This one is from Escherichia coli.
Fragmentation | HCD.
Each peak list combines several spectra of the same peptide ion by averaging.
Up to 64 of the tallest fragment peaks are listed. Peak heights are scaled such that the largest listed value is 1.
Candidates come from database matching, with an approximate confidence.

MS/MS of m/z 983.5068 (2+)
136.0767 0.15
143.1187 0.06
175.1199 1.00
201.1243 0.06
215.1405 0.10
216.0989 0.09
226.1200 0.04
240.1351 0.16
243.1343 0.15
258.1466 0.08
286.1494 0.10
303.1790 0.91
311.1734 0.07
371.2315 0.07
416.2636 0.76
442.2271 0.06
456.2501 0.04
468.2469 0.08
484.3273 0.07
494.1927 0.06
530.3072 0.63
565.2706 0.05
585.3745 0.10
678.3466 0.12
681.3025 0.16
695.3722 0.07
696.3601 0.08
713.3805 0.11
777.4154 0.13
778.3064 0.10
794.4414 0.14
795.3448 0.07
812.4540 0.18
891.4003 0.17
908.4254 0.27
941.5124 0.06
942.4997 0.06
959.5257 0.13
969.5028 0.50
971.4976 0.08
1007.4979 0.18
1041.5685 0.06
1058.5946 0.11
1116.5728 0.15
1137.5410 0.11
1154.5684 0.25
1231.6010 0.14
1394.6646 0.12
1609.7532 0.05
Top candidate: EKLDNLVFVINC(triox)NLQR (99%)
Mods: trioxidation on C12 | Molecular formula: C84H140N24O28S | Calculated monoisotopic mass: 1964.9990 Da | Intensity explained: 72% | From protein: Pyruvate dehydrogenase E1 component (aceE, P0AFG8) | Position in protein: 249-264 | Organism: Escherichia coli | Stretches of unproven order: E1-K2, D4-L6
Ion assignments:
175.1199 y1
303.1790 y2
416.2636 y3
530.3072 y4
681.3025 y5
795.3448 y6
908.4254 y7
1007.4979 y8
1154.5684 y9
258.1466 b2
371.2315 b3
713.3805 b6
812.4540 b7
959.5257 b8
1058.5946 b9
286.1494 y2-NH3
891.4003 y7-NH3
1137.5410 y9-NH3
240.1351 b2-H2O
468.2469 b4-H2O
695.3722 b6-H2O
696.3601 b6-NH3
794.4414 b7-H2O
941.5124 b8-H2O
942.4997 b8-NH3
1041.5685 b9-NH3
442.2271 internal-DNLV
456.2501 internal-LDNL